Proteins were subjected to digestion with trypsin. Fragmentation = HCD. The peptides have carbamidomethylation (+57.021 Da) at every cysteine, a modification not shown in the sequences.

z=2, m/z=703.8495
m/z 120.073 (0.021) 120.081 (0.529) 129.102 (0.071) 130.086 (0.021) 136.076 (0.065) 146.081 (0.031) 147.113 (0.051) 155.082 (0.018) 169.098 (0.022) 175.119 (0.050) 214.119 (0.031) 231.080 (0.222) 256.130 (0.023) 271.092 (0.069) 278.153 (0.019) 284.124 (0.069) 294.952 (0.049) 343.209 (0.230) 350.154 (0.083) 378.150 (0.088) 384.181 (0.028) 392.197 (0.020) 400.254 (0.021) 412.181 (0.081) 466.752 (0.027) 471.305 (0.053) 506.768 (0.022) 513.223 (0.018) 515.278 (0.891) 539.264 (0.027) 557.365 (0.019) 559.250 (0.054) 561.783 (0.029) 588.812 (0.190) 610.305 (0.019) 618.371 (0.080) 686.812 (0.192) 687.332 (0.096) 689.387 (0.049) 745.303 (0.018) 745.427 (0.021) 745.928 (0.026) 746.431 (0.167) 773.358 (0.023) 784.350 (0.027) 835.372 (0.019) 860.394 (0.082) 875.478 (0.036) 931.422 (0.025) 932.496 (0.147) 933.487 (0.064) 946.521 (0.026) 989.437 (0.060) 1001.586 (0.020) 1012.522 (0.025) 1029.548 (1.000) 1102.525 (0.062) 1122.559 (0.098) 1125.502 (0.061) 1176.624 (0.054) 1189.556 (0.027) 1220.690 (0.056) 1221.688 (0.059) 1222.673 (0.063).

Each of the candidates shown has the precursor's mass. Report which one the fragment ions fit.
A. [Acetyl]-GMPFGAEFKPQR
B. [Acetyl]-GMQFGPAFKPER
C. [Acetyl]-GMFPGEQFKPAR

C: [Acetyl]-GMFPGEQFKPAR. Number of matched b and y ions: 7 for A, 4 for B and 14 for C.

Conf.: almost certain
Interpreted peaks:
  120.081 imm F
  155.082 PG internal
  169.098 PA internal
  175.119 y1
  231.080 b2
  284.124 PGE internal
  343.209 y3
  350.154 a3
  378.150 b3
  412.181 PGEQ internal
  466.752 y8++
  471.305 y4
  506.768 y9-NH3++
  515.278 y9++
  559.250 PGEQF internal
  588.812 y10++
  618.371 y5
  746.431 y6
  875.478 y7
  932.496 y8
  1012.522 y9-NH3
  1029.548 y9
  1176.624 y10